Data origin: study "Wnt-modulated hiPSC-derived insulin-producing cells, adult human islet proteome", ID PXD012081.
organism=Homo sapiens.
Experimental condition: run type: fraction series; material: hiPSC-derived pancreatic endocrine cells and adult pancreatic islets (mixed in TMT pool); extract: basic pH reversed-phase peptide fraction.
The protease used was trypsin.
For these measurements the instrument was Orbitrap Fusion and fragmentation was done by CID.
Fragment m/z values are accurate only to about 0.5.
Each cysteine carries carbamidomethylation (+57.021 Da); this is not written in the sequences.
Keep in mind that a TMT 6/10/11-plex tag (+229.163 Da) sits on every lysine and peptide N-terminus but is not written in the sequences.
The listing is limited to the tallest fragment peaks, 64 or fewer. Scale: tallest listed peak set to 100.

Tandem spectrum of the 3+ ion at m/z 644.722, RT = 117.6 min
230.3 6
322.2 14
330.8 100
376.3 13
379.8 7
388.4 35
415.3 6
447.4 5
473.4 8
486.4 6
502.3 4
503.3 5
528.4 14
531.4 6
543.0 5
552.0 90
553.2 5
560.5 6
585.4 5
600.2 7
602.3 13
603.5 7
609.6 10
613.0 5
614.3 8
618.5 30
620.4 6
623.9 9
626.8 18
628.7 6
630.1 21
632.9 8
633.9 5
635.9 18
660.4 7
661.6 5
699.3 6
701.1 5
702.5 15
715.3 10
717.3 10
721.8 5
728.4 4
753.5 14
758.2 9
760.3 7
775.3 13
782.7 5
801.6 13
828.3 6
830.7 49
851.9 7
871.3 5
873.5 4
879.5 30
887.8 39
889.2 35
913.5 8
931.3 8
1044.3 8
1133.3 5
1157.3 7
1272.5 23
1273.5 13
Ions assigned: 330.8 [y3(2+) or b1], 552.0 [y7(2+)], 388.4 [y4(2+)], 879.5 [b12(2+)], 1272.5 [b10], 602.3 [b4], 1273.5 [b10 isotope], 801.6 [y12(2+)], 775.3 [y4], 609.6 [y8(2+)], 715.3 [b5], 758.2 [y11(2+) or y4-NH3], 1044.3 [b8], 931.3 [b7], 660.4 [y3], 531.4 [b3], 503.3 [a3]
ID: TSIAIDTIIN(+0.98)QKR (confidence 0.85); TSIAIDTIINQ(+0.98)KR (confidence 0.10)
Same sequence; the site is what is uncertain.
Molecular formula: C79[13C]8H152N20[15N]2O26
Theoretical neutral mass: 1931.1457 Da
Backbone bonds with an ion: 10 of 12
Species: Homo sapiens
Precursor neutral mass: 1931.144 Da
Order not shown by the fragments: S2-I3, Q11-K12